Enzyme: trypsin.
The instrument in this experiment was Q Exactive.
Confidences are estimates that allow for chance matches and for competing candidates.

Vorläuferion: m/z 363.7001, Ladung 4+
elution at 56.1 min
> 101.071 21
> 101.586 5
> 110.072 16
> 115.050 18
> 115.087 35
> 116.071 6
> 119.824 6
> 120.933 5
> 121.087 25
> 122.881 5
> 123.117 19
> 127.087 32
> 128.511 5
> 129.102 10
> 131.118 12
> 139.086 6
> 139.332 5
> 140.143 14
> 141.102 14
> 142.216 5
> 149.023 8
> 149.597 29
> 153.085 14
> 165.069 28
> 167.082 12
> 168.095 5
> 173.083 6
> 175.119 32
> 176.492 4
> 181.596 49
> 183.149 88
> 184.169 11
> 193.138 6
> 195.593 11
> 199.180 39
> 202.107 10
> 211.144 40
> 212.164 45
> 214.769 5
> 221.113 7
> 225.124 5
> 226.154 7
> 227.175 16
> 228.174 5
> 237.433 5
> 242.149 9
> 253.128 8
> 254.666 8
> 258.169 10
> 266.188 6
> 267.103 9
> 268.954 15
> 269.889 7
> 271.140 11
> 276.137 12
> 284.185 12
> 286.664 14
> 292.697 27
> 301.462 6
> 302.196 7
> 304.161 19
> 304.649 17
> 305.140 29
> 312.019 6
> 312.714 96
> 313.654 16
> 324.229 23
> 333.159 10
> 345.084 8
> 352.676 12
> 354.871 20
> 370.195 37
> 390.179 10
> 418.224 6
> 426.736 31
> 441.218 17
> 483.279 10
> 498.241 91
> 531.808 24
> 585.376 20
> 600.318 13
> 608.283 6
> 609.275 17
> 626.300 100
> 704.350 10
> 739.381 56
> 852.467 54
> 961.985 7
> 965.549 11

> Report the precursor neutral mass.
Neutral mass: 1450.771 Da; formula: (m/z − 1.00728) × 4.

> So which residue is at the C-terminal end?
It is arginine (R).

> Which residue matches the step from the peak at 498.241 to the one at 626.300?
That is a gap of 128.059, so it matches glutamine (Q) (residue mass 128.059).

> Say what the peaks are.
{"175.119": "y1", "304.161": "y2", "441.218": "y3", "221.113": "y3 2+", "498.241": "y4", "626.300": "y5", "313.654": "y5 2+", "739.381": "y6", "370.195": "y6 2+", "852.467": "y7", "426.736": "y7 2+", "965.549": "y8", "483.279": "y8 2+", "531.808": "y9 2+", "354.871": "y9 3+", "390.179": "b2", "195.593": "b2 2+", "600.318": "b4", "608.283": "y5-H2O", "609.275": "y5-NH3", "304.649": "y5-H2O 2+", "305.140": "y5-NH3 2+", "418.224": "y7-NH3 2+", "324.229": "int(PIL)", "101.071": "Imm-Q", "110.072": "Imm-H"}

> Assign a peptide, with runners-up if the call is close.
M(ox)K(gg)PILLQGHER, very strong